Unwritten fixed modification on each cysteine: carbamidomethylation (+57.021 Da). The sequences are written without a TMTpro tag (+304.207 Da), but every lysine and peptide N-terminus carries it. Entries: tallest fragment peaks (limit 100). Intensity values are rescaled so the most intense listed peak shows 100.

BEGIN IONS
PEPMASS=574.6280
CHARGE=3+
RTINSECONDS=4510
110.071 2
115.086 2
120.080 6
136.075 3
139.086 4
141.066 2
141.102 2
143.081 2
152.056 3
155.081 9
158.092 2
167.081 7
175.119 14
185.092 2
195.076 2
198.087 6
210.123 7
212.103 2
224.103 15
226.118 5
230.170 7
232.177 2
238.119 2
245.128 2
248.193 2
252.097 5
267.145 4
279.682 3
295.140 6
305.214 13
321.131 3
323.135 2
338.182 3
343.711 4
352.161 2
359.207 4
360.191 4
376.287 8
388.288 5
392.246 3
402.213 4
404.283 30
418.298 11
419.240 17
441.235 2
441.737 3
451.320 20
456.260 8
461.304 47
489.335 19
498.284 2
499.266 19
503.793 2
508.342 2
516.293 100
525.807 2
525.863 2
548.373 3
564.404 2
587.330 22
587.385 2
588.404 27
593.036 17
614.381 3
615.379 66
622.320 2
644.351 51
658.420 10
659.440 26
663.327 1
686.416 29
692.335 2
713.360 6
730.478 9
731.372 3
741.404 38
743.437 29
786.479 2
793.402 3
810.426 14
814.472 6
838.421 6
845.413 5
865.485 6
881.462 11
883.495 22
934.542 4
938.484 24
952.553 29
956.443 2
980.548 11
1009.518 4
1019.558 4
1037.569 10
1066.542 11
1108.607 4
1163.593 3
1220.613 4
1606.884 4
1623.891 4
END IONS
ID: VGPGAGAS[+79.9663]PGAPPFR [near certain]
Modified residues: phosphorylation on S8 | Calculated mass: 1720.8623 Da | Precursor mass error: -0.1 ppm | Cleavages seen: 12 of 14 | Protein: Gem-associated protein 5 (Gemin5, Q8BX17) | Neutral mass: 1720.862 Da | Stretches of unproven order: P3-G4, P13-F14
Explained peaks:
imm. F	120.080
internal-GP	155.081
y1-NH3	158.092
y1	175.119
y3++	210.123
internal-GPG	212.103
internal-PGA	226.118
internal-PF	245.128
whole tag	305.214
a1	376.287
y3-NH3	402.213
b1	404.283
y3	419.240
y9-H3PO4++	441.235
b2	461.304
y4-H2O	498.284
y4-NH3	499.266
y4	516.293
y5	587.330
a4	587.385
b4	615.379
y6	644.351
a5	658.420
b5	686.416
y7	741.404
b6	743.437
a7	786.479
y8-H3PO4	810.426
b7	814.472
y9-H3PO4	881.462
b8-H3PO4	883.495
y10-H3PO4	938.484
b9-H3PO4	980.548
y11-H3PO4	1009.518
b10-H3PO4	1037.569
y12-H3PO4	1066.542
b11-H3PO4	1108.607
y13-H3PO4	1163.593
y14-H3PO4	1220.613

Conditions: Material from Mus musculus was analysed. Digestion protease: trypsin. Source instrument: Orbitrap Fusion Lumos.